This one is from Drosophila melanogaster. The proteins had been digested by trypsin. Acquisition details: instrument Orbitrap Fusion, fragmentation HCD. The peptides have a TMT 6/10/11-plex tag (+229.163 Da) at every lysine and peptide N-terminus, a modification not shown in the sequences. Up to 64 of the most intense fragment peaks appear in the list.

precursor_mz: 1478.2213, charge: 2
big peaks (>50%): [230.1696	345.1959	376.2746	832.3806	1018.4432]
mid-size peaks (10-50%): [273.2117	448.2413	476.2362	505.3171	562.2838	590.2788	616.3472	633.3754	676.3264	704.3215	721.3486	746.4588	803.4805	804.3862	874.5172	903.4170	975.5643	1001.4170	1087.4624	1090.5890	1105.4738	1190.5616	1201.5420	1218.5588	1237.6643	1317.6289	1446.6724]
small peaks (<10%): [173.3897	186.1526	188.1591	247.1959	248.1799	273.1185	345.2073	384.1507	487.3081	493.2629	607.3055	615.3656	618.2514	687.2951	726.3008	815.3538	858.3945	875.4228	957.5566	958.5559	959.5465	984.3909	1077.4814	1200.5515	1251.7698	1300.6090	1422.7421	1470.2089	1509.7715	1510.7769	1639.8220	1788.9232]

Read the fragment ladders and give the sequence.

Taking the precursor at m/z 1478.2213 with its charge of 2+, we get a neutral mass of 2954.428 Da.

Here is the y series, read from the C-terminus and starting from water plus a proton (19.018):
y1 376.2746: +357.2568 = K(+229.16)
y2 505.3171: +129.0425 = E
y3 633.3754: +128.0583 = Q
y4 746.4588: +113.0834 = L/I
y5 803.4805: +57.0217 = G
y6 874.5172: +71.0367 = A
y7 975.5643: +101.0471 = T
y8 1090.5890: +115.0247 = D
y9 1237.6643: +147.0753 = F
y11 1422.7421: +185.0778 = a gap that may be A + N, or G + Q (this step gives no order)
y12 1509.7715: +87.0294 = S
MH+ minus the last y ion: 1445.66 = residues left unassigned

b series from the N-terminal end, starting value H+ (1.007):
b1 345.1959: +344.1886 = D with the terminal +229.16
b2 476.2362: +131.0403 = M
b3 590.2788: +114.0426 = N
b4 704.3215: +114.0427 = N
b5 832.3806: +128.0591 = Q
b6 903.4170: +71.0364 = A
b7 1018.4432: +115.0262 = D
b8 1105.4738: +87.0306 = S
b9 1218.5588: +113.0850 = L/I
b10 1317.6289: +99.0701 = V
b11 1446.6724: +129.0435 = E

Partial sequence: DMNNQADSLVES<gap 185.0778>FDTAGLQEK. L = Leu or Ile.

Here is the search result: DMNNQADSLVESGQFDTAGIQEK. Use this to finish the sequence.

- GQ: calculated 185.080, observed 185.0778
Whole peptide: calculated 2954.433 Da, measured 2954.428.

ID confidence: 0.99
Fragment annotation: 230.1696 is whole tag, 1018.4432 is b7, 345.1959 is b1, 376.2746 is y1, 832.3806 is b5, 803.4805 is y5, 975.5643 is y7, 704.3215 is b4, 633.3754 is y3, 1105.4738 is b8, 505.3171 is y2, 590.2788 is b3, 874.5172 is y6, 903.4170 is b6, 1218.5588 is b9, 804.3862 is a5, 1001.4170 is b7-NH3, 676.3264 is a4, 476.2362 is b2, 448.2413 is a2, 746.4588 is y4, 616.3472 is y3-NH3, 1090.5890 is y8, 1317.6289 is b10, 1087.4624 is b8-H2O, 1190.5616 is a9, 562.2838 is a3, 1201.5420 is b9-NH3, 1237.6643 is y9, 1446.6724 is b11, 1077.4814 is a8, 1200.5515 is b9-H2O, 1422.7421 is y11, 615.3656 is y3-H2O, 875.4228 is a6, 487.3081 is y2-H2O, 1509.7715 is y12, 958.5559 is y7-H2O M+1, 957.5566 is y7-H2O, 1300.6090 is b10-NH3, 273.1185 is internal SGQ, 815.3538 is b5-NH3, 687.2951 is b4-NH3